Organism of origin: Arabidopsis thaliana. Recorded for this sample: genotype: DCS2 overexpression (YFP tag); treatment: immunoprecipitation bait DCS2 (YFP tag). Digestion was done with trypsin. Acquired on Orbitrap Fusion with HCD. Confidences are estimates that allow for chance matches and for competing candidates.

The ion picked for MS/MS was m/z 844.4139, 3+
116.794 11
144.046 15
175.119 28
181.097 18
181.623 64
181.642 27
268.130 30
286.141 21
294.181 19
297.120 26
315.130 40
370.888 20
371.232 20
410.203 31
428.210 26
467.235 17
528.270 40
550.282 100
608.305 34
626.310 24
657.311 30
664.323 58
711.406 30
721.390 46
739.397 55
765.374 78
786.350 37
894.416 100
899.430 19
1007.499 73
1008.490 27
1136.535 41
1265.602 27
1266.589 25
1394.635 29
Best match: QADLPTIPSTLEEELETNPFMR
How sure: 0.99
Alternative assignments: none found
Modifications: none
Calculated monoisotopic mass: 2530.2261 Da
Error: -2.5 ppm
Explained intensity: 75%
Bonds covered: 13 of 21
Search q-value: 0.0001
Precursor neutral mass: 2530.220 Da
Residues whose order the peaks leave open: Q1-D3, P5-T6, P8-L11, P19-M21
Matched peaks: 175.12 is y_1, 268.13 is int. PST-H2O, 286.14 is int. PST, 297.12 is b_3-H2O, 315.13 is b_3, 410.20 is b_4-H2O, 428.21 is b_4, 528.27 is int. PSTLE, 550.28 is y_4, 608.31 is b_6-H2O, 626.31 is b_6, 657.31 is int. PSTLEE, 664.32 is y_5, 711.41 is a_7, 721.39 is b_7-H2O, 739.40 is b_7, 765.37 is y_6, 894.42 is y_7, 1007.50 is y_8, 1136.54 is y_9, 1265.60 is y_10, 1394.64 is y_11